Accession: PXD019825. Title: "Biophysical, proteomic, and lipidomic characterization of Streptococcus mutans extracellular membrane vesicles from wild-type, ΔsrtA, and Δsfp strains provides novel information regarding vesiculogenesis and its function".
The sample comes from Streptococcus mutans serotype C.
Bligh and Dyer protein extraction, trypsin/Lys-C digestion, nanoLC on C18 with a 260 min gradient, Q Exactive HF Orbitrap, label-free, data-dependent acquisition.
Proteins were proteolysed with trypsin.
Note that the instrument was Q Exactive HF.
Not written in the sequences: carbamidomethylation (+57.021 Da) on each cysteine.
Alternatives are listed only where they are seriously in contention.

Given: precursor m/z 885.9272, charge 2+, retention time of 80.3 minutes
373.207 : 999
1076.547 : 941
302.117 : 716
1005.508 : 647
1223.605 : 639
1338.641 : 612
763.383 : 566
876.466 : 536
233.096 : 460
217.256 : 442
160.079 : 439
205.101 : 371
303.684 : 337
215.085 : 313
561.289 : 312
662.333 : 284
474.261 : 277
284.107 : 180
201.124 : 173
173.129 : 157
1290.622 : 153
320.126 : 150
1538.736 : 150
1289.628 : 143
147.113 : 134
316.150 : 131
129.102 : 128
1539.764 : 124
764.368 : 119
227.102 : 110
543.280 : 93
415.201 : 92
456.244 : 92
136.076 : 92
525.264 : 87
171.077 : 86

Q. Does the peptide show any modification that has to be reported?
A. No, there is none to report.

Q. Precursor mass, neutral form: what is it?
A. The m/z less the proton mass (1.00728), all multiplied by 2, is 1769.840 Da.

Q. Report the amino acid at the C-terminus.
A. Lysine, K.

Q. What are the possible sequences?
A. MTSLDFAEITTSTPEK
Est. probability: 99%
Alternatives: n/a

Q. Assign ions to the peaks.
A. 147.11 [y1], 373.21 [y3], 474.26 [y4], 561.29 [y5], 662.33 [y6], 763.38 [y7], 876.47 [y8], 1005.51 [y9], 1076.55 [y10], 1223.61 [y11], 1338.64 [y12], 1538.74 [y14], 233.10 [b2], 320.13 [b3], 129.10 [y1-H2O], 456.24 [y4-H2O], 543.28 [y5-H2O], 215.09 [b2-H2O], 302.12 [b3-H2O], 415.20 [b4-H2O], 205.10 [a2], 173.13 [SL-CO internal], 201.12 [SL internal], 227.10 [PE internal], 316.15 [SLD internal]

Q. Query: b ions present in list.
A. b2 and b3.

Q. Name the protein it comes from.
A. Large ribosomal subunit protein uL2 (rplB, A0AAX1K108), residues 16 to 31.

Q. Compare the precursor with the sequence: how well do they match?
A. Since the calculated m/z is 885.9269, the error works out to +0.3 ppm.

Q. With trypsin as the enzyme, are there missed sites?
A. Zero missed sites.